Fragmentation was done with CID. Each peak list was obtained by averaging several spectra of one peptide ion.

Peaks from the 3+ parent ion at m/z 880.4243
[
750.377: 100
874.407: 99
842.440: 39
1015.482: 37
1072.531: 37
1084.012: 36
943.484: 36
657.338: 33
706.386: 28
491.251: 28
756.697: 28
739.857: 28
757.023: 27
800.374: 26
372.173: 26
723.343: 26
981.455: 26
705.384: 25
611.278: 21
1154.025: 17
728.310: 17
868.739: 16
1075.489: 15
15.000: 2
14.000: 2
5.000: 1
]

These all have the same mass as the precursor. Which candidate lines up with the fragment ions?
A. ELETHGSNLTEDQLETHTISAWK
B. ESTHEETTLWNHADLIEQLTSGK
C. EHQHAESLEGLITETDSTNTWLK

Final answer: A, ELETHGSNLTEDQLETHTISAWK. Matched b and y ions by option: 11 for A, 0 for B and 1 for C.

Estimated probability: 0.99
Fragment annotation: 372.17 [b3] | 491.25 [y4] | 657.34 [y11^2+] | 705.38 [y6] | 756.70 [y20^3+] | 757.02 [y20^3+ isotope] | 842.44 [y7] | 874.41 [prec-18^3+] | 943.48 [y8] | 981.46 [b9] | 1015.48 [y18^2+] | 1072.53 [y9] | 1075.49 [y19-17^2+] | 1084.01 [y19^2+] | 1154.03 [b21^2+]